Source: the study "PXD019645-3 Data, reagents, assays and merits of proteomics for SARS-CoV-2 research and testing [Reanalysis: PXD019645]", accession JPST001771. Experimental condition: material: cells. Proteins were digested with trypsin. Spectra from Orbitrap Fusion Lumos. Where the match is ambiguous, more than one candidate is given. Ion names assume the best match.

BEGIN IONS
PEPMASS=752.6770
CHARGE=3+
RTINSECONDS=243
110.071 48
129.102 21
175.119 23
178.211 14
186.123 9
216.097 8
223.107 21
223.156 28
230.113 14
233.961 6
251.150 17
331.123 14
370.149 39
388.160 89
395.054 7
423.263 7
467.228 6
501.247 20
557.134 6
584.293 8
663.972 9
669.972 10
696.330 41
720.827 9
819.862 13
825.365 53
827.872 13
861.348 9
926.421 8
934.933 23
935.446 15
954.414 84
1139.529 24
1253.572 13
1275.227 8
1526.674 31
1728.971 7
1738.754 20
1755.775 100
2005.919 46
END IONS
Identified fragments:
ion	m/z
y1 +R	175.12
y3 +YE	467.23
y5 +TQ	696.33
y6 +E	825.37
y7 +E	954.41
y9 +GK	1139.53
y10 +N	1253.57
y13 +SGE	1526.67
y14(2+) +Q	827.87
y15 +T	1755.78
y16(2+) +I	934.93
y17 +H	2005.92
b3 +SYH	388.16
b4 +I	501.25
y15-17	1738.75
y16-17(2+)	926.42
b3-18	370.15
a2	223.11
int(GK)	186.12
int(QS)	216.10
int(HI-28)	223.16
int(TQ)	230.11
int(HI)	251.15
Imm-H	110.07
Suggested sequence: SYHITQSGENGKEETQYER
P(correct): 99%
Modified residues: none
Elemental formula: C94H142N28O37
Precursor error: +0.0 ppm
Explained intensity: 83%
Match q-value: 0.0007
Precursor neutral mass: 2255.009 Da
Residues the ladder does not order: S1-Y2, S7-E9, G11-K12, T15-Q16, Y17-E18